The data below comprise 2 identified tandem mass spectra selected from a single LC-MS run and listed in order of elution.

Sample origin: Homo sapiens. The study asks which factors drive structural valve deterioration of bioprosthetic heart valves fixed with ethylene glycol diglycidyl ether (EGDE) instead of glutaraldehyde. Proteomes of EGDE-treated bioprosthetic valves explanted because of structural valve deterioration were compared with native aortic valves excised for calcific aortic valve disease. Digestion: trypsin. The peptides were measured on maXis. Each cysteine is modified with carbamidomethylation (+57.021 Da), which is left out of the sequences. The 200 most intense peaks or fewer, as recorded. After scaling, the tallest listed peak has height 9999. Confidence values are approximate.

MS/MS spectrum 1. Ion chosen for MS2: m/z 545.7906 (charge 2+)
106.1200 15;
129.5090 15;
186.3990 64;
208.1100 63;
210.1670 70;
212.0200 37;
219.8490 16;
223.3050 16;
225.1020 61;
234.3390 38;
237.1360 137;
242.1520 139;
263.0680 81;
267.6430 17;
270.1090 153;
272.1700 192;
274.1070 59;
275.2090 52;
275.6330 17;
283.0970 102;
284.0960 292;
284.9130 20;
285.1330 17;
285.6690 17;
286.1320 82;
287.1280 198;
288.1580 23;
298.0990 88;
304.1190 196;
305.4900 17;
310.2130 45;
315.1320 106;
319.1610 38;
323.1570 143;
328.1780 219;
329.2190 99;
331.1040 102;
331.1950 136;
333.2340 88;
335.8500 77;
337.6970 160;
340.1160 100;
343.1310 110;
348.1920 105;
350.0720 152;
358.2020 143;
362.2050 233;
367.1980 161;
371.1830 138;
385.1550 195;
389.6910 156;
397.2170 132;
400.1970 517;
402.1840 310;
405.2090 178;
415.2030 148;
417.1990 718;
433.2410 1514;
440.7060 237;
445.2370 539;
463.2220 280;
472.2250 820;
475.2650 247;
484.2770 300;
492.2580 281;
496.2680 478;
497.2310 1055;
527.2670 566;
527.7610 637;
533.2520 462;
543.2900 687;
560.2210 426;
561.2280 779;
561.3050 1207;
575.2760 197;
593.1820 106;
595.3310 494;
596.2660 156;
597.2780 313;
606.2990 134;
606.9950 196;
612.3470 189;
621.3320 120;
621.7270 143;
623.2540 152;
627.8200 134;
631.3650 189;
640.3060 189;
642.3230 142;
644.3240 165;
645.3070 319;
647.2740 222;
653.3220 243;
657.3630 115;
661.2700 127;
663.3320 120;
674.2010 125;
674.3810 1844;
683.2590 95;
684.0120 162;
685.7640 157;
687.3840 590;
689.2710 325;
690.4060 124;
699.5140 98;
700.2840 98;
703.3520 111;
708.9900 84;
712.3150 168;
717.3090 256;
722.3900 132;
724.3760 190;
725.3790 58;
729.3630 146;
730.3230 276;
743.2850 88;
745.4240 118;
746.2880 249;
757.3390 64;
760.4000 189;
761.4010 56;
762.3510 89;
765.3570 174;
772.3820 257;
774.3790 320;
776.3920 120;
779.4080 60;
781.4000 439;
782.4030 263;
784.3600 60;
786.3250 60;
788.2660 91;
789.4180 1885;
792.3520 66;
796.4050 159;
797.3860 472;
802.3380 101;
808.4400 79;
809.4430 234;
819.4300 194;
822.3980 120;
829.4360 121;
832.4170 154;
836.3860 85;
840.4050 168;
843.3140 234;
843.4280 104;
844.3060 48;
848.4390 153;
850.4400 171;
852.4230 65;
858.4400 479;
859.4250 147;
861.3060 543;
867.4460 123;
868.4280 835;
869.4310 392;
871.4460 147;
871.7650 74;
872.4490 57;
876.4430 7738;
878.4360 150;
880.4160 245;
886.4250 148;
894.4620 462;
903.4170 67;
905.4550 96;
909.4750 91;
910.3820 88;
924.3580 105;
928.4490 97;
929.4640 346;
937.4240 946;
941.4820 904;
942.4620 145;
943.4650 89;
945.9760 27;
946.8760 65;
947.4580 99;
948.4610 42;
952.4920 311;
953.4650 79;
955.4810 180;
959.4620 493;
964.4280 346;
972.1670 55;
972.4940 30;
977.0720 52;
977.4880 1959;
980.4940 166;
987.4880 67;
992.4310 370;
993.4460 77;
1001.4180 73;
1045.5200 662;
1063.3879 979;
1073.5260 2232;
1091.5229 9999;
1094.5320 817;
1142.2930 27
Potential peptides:
1. LTSDLQAQSK | 99%
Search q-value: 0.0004
Assignments:
y6^2 337.6970
y3 362.2050
b4 417.1990
y4 433.2410
y5-H2O 543.2900
y5 561.3050
y6-NH3 657.3630
y6 674.3810
y7-NH3 772.3820
y7 789.4180
b8-NH3 840.4050
y8-H2O 858.4400
y8-NH3 859.4250
y8 876.4430
y9 977.4880

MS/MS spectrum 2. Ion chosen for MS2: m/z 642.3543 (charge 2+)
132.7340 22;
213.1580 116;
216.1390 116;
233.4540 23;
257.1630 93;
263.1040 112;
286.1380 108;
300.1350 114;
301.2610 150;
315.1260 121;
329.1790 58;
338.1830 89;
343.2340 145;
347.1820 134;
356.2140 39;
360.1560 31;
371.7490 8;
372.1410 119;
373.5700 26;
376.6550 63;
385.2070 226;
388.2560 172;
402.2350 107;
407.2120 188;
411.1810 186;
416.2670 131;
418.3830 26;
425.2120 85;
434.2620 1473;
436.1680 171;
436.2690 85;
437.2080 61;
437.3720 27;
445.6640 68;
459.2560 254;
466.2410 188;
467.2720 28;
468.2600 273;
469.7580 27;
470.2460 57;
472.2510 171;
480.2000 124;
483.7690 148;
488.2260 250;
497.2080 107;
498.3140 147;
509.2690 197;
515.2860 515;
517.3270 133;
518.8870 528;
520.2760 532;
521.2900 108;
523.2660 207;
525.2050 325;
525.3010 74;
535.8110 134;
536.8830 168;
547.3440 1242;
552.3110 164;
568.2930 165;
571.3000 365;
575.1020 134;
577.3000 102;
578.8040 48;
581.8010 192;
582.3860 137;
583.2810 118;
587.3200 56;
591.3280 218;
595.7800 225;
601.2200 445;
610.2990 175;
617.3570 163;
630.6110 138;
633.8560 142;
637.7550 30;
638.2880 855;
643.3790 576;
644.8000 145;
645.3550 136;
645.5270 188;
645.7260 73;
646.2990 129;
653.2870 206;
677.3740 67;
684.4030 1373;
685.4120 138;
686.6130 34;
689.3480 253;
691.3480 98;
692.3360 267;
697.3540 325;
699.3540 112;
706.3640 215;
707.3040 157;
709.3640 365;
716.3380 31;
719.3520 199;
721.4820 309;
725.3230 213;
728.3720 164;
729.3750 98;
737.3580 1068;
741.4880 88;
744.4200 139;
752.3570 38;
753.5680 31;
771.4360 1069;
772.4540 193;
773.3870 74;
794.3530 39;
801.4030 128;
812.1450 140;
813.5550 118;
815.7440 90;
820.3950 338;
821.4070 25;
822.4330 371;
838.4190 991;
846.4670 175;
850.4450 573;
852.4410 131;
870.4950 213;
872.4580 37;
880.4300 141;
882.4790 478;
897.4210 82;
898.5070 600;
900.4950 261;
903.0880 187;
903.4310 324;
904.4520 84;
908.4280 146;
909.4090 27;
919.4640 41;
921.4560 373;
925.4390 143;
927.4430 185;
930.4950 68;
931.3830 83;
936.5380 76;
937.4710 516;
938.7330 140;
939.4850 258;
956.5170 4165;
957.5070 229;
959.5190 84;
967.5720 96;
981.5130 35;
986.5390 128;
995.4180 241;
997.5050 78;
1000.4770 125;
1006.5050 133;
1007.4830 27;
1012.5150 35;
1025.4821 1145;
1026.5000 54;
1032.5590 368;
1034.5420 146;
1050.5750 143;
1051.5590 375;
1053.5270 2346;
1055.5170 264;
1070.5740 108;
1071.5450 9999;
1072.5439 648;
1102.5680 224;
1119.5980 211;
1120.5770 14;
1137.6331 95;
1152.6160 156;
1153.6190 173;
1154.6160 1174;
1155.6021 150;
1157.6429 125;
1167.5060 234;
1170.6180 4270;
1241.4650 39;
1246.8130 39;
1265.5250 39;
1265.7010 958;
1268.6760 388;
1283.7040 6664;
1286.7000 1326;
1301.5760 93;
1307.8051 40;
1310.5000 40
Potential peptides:
1. LVN[Deamidated]GQSHISLSK | 99%
Assignments:
b2 213.1580
internal SHI 338.1830
b4 385.2070
internal SHIS 425.2120
y4 434.2620
internal QSHI 466.2410
y9-H2O^2 469.7580
y9-NH3^2 470.2460
y5 547.3440
y11-NH3^2 577.3000
b6-NH3 583.2810
y6 684.4030
y6 iso1 685.4120
a7 709.3640
b7-H2O 719.3520
b7 737.3580
y7 771.4360
b8 850.4450
y8-NH3 882.4790
b9-H2O 919.4640
b9 937.4710
y9-NH3 939.4850
y9 956.5170
b10-H2O 1032.5590
y10-H2O 1053.5270
y10 1071.5450
y10 iso1 1072.5439
b11-NH3 1120.5770
y11-H2O 1152.6160
y11-H2O iso1 1153.6190
y11 1170.6180
prec 1283.7040